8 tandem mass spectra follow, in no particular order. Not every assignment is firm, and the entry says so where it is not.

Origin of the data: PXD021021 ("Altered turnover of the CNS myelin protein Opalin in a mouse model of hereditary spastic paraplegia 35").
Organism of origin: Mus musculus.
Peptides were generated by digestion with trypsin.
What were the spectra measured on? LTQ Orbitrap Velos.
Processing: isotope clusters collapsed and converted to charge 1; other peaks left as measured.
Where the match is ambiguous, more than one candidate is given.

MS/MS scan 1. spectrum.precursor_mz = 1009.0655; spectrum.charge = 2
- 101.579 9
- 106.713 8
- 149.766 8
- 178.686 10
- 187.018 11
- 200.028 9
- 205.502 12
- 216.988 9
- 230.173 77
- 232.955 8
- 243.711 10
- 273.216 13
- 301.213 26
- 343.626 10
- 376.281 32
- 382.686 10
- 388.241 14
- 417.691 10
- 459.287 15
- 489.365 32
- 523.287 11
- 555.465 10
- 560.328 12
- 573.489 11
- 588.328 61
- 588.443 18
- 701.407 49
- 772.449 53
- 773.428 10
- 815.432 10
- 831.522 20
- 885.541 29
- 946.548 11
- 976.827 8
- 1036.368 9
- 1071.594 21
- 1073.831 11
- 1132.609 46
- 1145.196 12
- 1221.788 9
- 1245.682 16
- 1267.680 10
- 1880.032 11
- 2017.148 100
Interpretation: (tmt)-ASAELALGEN(deam)NEVLK(tmt)
Conf.: secure, 98%
Other candidates: none
Chemical formula: C82[13C]8H151N19[15N]2O30
Order not fixed by the main ion series: G8-E9, N11-E12
Ions assigned: 376.281 = y1 | 489.365 = y2 | 588.443 = y3 | 831.522 = y5 | 946.548 = y6 | 1132.609 = y8 | 1245.682 = y9 | 815.432 = y13²⁺ | 301.213 = b1 | 388.241 = b2 | 459.287 = b3 | 588.328 = b4 | 701.407 = b5 | 772.449 = b6 | 885.541 = b7 | 1071.594 = b9 | 273.216 = a1 | 560.328 = a4 | 2017.148 = precursor | 230.173 = cleaved tag

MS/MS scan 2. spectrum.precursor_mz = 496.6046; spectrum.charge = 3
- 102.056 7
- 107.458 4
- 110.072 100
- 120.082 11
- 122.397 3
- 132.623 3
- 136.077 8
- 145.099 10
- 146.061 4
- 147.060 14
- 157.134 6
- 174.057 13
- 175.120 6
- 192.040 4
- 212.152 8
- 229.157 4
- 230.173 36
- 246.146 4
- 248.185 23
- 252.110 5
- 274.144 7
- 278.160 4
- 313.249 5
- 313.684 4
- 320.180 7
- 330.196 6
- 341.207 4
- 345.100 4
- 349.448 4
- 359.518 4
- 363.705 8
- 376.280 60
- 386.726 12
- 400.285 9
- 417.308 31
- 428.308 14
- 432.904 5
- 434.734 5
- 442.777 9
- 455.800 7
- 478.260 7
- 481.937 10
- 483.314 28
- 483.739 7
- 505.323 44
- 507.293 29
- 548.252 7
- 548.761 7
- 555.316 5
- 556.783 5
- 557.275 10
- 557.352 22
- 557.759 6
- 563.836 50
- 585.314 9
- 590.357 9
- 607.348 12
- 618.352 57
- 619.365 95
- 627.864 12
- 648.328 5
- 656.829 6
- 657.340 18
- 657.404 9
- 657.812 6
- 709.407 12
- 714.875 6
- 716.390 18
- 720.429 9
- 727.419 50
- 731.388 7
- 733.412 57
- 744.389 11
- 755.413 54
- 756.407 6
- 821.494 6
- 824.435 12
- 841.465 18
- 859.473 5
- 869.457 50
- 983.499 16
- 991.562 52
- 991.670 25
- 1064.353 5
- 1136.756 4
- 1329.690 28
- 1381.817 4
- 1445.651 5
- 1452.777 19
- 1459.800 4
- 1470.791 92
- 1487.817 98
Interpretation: (tmt)-GIW(diox)HNNEK(tmt)
Conf.: probable, 90%
Other candidates: none
Chemical formula: C60[13C]8H104N16[15N]2O19
Order not fixed by the main ion series: G1-W3
Ions assigned: 376.280 = y1 | 505.323 = y2 | 619.365 = y3 | 733.412 = y4 | 618.352 = b3 | 755.413 = b4 | 869.457 = b5 | 983.499 = b6 | 716.390 = y4-NH3 | 483.739 = b6-NH3²⁺ | 590.357 = a3 | 727.419 = a4 | 841.465 = a5 | 1487.817 = precursor | 102.056 = imm. E | 110.072 = imm. H | 230.173 = cleaved tag

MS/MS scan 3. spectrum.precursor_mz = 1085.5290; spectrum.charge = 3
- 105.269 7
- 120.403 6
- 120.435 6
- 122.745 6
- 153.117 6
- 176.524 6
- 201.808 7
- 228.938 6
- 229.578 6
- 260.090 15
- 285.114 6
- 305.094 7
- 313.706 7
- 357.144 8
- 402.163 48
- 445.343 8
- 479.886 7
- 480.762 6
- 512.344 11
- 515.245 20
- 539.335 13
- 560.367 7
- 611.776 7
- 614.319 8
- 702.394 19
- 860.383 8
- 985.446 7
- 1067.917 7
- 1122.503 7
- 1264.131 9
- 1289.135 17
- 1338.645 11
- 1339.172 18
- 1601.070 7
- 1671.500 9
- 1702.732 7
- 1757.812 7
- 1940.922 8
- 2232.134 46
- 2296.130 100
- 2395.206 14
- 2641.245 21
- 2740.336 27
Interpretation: SGDAAIVDMVPGK(tmt)PM(ox)C(pam)VESFSDYPPLGR
Conf.: uncertain, 60%
Other candidates: SGDAAIVDMVP(ox)GK(tmt)PMC(pam)VESFSDYPPLGR, outside chance, 30%
Too few site-determining ions to place the modification firmly.
Ions assigned under the best match: 539.335 = y5 | 702.394 = y6 | 2296.130 = y18 | 2395.206 = y19 | 2641.245 = y21 | 2740.336 = y22 | 260.090 = b3 | 402.163 = b5 | 515.245 = b6 | 614.319 = b7 | 860.383 = b9 | 2232.134 = y18-CH4SO

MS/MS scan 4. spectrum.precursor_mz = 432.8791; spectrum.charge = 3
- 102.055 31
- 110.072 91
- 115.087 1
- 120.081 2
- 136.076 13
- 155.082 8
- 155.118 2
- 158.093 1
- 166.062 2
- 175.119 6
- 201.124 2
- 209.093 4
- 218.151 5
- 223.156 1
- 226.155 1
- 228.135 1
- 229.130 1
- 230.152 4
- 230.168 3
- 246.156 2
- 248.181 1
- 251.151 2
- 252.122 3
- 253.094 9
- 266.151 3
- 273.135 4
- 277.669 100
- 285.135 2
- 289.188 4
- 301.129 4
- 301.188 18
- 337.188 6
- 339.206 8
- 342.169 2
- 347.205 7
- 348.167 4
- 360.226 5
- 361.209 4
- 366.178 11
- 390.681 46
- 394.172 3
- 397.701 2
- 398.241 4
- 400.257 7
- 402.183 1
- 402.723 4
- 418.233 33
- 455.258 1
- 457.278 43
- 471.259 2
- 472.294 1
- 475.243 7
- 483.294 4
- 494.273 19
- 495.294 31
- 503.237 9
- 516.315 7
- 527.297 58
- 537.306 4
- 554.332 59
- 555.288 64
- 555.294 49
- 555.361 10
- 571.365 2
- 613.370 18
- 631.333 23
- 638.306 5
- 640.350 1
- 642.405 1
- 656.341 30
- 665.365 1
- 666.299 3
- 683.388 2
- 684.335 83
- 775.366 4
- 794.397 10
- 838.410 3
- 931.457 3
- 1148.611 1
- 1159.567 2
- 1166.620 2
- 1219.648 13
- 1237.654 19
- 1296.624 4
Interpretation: HDLHYHFTAR
Conf.: secure, 99%
Other candidates: none
Chemical formula: C59H81N19O15
Order not fixed by the main ion series: none
Ions assigned: 175.119 = y1 | 246.156 = y2 | 347.205 = y3 | 494.273 = y4 | 631.333 = y5 | 794.397 = y6 | 397.701 = y6²⁺ | 931.457 = y7 | 1159.567 = y9 | 253.094 = b2 | 366.178 = b3 | 503.237 = b4 | 252.122 = b4²⁺ | 666.299 = b5 | 402.183 = b6²⁺ | 158.093 = y1-NH3 | 229.130 = y2-NH3 | 348.167 = b3-H2O | 475.243 = a4 | 638.306 = a5 | 1296.624 = precursor | 110.072 = imm. H | 120.081 = imm. F | 136.076 = imm. Y

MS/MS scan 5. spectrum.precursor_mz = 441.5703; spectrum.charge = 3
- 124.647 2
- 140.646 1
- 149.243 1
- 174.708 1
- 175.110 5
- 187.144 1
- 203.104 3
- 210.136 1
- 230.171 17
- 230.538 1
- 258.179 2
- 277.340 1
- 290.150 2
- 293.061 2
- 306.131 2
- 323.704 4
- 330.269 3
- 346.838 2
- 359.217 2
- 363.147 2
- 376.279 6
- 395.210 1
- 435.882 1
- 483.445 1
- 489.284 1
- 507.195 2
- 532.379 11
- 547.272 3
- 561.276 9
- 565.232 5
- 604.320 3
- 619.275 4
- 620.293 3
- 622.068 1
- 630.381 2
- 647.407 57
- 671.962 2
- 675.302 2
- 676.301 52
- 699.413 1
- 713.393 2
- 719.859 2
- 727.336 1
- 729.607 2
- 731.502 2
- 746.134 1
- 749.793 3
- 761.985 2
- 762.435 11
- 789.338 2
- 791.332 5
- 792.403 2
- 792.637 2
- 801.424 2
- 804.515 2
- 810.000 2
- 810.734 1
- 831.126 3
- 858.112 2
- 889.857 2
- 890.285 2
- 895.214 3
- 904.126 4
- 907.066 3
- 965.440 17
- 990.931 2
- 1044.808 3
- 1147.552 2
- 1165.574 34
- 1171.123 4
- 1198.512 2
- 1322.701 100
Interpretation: (tmt)-ESDN(deam)DRK(tmt)
Conf.: secure, 98%
Other candidates: none
Chemical formula: C48[13C]8H93N13[15N]2O21
Order not fixed by the main ion series: S2-D3
Ions assigned: 376.279 = y1 | 532.379 = y2 | 647.407 = y3 | 762.435 = y4 | 359.217 = b1 | 561.276 = b3 | 676.301 = b4 | 791.332 = b5 | 258.179 = y2-NH3²⁺ | 630.381 = y3-NH3 | 1322.701 = precursor | 230.171 = cleaved tag

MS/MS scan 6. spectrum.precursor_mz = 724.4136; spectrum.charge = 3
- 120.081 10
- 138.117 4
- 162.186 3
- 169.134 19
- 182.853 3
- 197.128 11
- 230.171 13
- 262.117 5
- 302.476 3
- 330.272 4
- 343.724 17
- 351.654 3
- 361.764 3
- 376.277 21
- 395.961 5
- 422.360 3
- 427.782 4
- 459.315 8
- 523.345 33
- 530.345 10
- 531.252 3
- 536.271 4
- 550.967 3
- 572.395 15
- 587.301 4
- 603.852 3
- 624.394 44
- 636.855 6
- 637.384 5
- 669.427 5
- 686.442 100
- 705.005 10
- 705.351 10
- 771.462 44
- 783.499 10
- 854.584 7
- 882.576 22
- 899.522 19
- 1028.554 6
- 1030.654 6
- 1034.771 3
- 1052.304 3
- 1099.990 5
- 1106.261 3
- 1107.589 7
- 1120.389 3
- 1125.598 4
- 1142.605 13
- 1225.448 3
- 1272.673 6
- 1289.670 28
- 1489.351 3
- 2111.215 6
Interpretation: K(tmt)TLNPVFNEQFTFK(tmt)
Conf.: secure, 98%
Other candidates: none
Chemical formula: C97[13C]8H161N21[15N]2O26
Order not fixed by the main ion series: K1-T2
Ions assigned: 376.277 = y1 | 523.345 = y2 | 624.394 = y3 | 771.462 = y4 | 899.522 = y5 | 1028.554 = y6 | 1142.605 = y7 | 1289.670 = y8 | 459.315 = b2 | 572.395 = b3 | 686.442 = b4 | 343.724 = b4²⁺ | 783.499 = b5 | 636.855 = b9²⁺ | 330.272 = a1 | 169.134 = internal PV-CO | 197.128 = internal PV | 262.117 = internal FN | 120.081 = imm. F | 230.171 = cleaved tag

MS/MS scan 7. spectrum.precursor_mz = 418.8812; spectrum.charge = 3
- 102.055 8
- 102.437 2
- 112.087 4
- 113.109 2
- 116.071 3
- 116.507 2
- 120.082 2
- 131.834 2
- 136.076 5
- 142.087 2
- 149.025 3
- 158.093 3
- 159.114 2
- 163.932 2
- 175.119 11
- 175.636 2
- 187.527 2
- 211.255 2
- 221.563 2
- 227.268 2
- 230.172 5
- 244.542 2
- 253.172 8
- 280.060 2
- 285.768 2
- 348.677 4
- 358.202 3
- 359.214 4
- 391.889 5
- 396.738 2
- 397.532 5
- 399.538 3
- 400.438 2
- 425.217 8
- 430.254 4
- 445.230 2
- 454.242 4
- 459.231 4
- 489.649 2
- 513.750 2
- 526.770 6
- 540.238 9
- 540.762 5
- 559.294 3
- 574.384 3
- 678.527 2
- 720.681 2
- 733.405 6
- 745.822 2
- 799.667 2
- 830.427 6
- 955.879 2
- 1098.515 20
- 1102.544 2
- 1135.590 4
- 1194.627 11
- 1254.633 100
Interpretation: (tmt)-EAERN(deam)SYR
Conf.: secure, 99%
Other candidates: none
Chemical formula: C49[13C]4H84N15[15N]O19
Order not fixed by the main ion series: none
Ions assigned: 175.119 = y1 | 425.217 = y3 | 540.238 = y4 | 348.677 = y5²⁺ | 359.214 = b1 | 430.254 = b2 | 559.294 = b3 | 358.202 = b4²⁺ | 830.427 = b5 | 459.231 = b6²⁺ | 540.762 = b7²⁺ | 158.093 = y1-NH3 | 1254.633 = precursor | 102.055 = imm. E | 112.087 = imm. R-NH3 | 136.076 = imm. Y | 230.172 = cleaved tag

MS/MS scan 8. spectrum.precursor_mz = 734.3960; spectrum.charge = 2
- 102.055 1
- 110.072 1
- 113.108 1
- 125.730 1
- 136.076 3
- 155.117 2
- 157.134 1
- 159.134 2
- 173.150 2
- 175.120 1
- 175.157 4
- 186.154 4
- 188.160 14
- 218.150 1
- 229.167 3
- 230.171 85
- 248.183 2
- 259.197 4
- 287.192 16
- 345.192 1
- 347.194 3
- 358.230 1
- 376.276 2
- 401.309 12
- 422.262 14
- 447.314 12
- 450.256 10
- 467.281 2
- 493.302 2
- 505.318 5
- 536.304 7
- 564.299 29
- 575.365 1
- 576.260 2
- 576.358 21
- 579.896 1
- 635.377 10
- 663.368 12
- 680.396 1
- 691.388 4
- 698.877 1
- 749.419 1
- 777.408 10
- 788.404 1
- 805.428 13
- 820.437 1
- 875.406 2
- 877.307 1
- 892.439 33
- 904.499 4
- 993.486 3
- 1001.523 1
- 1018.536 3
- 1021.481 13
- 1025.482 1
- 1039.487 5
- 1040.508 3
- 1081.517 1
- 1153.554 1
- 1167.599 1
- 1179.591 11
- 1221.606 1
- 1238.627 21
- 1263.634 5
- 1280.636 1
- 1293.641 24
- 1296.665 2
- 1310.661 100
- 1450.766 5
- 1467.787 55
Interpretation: (tmt)-GYNVNDEK(tmt)A
Conf.: secure, 99%
Other candidates: none
Chemical formula: C58[13C]8H104N14[15N]2O21
Peptide ends: one end was not made by the enzyme
Order not fixed by the main ion series: K8-A9
Ions assigned: 447.314 = y2 | 576.358 = y3 | 691.388 = y4 | 805.428 = y5 | 904.499 = y6 | 1018.536 = y7 | 287.192 = b1 | 450.256 = b2 | 564.299 = b3 | 663.368 = b4 | 777.408 = b5 | 892.439 = b6 | 1021.481 = b7 | 788.404 = y5-NH3 | 875.406 = b6-NH3 | 259.197 = a1 | 422.262 = a2 | 536.304 = a3 | 635.377 = a4 | 749.419 = a5 | 993.486 = a7 | 1467.787 = precursor | 102.055 = imm. E | 136.076 = imm. Y | 230.171 = cleaved tag